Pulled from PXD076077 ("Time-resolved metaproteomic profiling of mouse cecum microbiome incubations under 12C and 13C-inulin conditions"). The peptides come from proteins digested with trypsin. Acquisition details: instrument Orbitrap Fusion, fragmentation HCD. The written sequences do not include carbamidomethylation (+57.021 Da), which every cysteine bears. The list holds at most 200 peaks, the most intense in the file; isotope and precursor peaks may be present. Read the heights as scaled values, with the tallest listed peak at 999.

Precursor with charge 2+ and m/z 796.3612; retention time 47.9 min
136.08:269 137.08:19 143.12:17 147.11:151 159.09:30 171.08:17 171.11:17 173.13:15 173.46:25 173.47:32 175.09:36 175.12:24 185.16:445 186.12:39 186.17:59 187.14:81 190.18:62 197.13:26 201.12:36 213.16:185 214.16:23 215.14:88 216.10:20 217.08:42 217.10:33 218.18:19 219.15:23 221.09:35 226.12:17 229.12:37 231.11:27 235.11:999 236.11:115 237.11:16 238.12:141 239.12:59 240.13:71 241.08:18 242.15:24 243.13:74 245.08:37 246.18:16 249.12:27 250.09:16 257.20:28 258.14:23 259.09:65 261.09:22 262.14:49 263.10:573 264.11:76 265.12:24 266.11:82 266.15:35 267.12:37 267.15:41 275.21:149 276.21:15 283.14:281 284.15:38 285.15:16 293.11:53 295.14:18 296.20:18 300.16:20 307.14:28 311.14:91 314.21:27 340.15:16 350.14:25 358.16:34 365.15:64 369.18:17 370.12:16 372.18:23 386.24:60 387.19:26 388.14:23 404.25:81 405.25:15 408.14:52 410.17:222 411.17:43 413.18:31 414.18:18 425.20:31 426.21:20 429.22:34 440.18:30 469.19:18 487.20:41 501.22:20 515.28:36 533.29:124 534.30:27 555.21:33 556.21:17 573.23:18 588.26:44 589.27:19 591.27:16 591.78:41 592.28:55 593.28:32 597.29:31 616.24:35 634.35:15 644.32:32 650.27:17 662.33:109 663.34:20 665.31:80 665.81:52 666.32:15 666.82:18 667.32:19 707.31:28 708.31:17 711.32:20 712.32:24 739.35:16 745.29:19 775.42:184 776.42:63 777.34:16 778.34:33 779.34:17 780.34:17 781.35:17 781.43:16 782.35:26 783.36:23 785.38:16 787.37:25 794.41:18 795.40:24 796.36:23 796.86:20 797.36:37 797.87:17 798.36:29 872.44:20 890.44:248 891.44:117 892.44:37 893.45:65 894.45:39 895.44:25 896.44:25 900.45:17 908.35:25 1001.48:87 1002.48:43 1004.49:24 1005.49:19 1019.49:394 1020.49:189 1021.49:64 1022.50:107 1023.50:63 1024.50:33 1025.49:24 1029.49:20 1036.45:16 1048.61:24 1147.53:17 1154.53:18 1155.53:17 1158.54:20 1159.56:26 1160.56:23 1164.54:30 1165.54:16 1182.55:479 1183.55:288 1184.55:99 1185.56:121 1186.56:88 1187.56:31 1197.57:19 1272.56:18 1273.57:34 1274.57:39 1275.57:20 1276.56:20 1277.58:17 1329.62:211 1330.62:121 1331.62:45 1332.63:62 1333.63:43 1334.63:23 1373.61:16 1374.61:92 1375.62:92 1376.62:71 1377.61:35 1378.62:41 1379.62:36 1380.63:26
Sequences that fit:
1. DFFYEDLEEEKK	high
PTMs: none
Mass error: -0.7 ppm
Matched intensity: 65%
Bond coverage: 10 of 11
Neutral mass: 1590.708 Da
Assignments:
ion	m/z
a2	235.11
b2	263.10
y9	1182.55
y8	1019.49
y9 M+1	1183.55
int. FY-28	283.14
imm Y	136.08
y7	890.44
b3	410.17
y10	1329.62
y8 M+1	1020.49
y6	775.42
y1	147.11
y2	275.21
y4	533.29
y9 M+3	1185.56
y10 M+1	1330.62
y7 M+1	891.44
a2 M+1	236.11
y5	662.33
y9 M+2	1184.55
int. FY	311.14
int. LE-28	215.14
y8-18	1001.48
y3	404.25
y10^2	665.31
b2 M+1	264.11
int. LE	243.13
int. EK-18	240.13
int. EE	259.09
y8 M+2	1021.49
y6 M+1	776.42
y10 M+3	1332.63
y3-18	386.24
y9^2 M+1	592.28
int. YE	293.11
y10^2 M+1	665.81
int. YED	408.14
y10 M+2	1331.62
y8-18 M+1	1002.48
b3 M+1	411.17
int. ED-28	217.08
y9^2	591.78
int. EDLE	487.20
int. FF-28	267.15
int. FY-28 M+1	284.15
prec^2 M+2	797.36
y7 M+2	892.44
int. DL	229.12
int. ED	245.08
int. DL-28	201.12
y4-18	515.28
int. EDL	358.16
int. FYED	555.21
y5-18	644.32
int. FYE	440.18
y9-18	1164.54
y2-18	257.20
y4 M+1	534.30
int. EEK	387.19
int. YE-28	265.12
prec^2	796.36
int. EK	258.14
int. LEE	372.18
int. EEE	388.14
y5 M+1	663.34
prec^2 M+1	796.86
y7-18	872.44
int. LEEE	501.22
imm Y M+1	137.08
int. EE-18	241.08
y10^2 M+3	666.82
int. FF	295.14
b4	573.23
int. EEK-18	369.18
int. FYED M+1	556.21
a2 M+2	237.11
int. EDL-18	340.15
y9-18 M+1	1165.54
int. EEE-18	370.12
y3 M+1	405.25
y10^2 M+2	666.32
y2 M+1	276.21